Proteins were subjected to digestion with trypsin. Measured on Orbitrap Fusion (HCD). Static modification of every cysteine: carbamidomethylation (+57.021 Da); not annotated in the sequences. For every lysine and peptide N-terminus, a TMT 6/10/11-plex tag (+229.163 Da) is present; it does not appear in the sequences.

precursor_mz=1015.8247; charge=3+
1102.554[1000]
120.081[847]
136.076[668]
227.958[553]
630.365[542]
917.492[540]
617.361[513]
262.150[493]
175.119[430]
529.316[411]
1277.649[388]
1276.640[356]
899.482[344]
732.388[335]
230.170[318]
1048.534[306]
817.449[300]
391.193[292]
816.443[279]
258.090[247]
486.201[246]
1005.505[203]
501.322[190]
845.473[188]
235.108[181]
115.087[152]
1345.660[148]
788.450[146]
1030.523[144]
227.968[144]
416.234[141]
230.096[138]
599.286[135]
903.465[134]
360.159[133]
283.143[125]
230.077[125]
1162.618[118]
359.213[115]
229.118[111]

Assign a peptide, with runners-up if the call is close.
* EGITWTMIDFYDNQPCIDLIESR (prob. 0.99)

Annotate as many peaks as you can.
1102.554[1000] y9+
120.081[847] immonium F
136.076[668] immonium Y
227.958[553] unassigned
630.365[542] b4+
917.492[540] b6+
617.361[513] y5+
262.150[493] y2+
175.119[430] y1+
529.316[411] b3+
1277.649[388] b9+ M+1
1276.640[356] b9+
899.482[344] b6-H2O+
732.388[335] y6+
230.170[318] cleaved tag
1048.534[306] b7+
817.449[300] unassigned
391.193[292] y3+
816.443[279] b5+
258.090[247] int PC
486.201[246] int PCID
1005.505[203] y8+
501.322[190] a3+
845.473[188] y7+
235.108[181] unassigned
115.087[152] unassigned
1345.660[148] unassigned
788.450[146] a5+
1030.523[144] b7-H2O+
227.968[144] unassigned
416.234[141] b2+
230.096[138] int PC-CO
599.286[135] int PCIDL
903.465[134] unassigned
360.159[133] int MID
283.143[125] unassigned
230.077[125] int DN
1162.618[118] unassigned
359.213[115] b1+
229.118[111] int ID

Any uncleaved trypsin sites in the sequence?
The peptide contains none.

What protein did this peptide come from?
Dilute class unconventional myosin, isoform C (didum, A1Z6Z8), residues 490 to 512; number of other genes with the same peptide: 1.

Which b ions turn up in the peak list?
b1, b2, b3, b4, b5, b6, b7 and b9.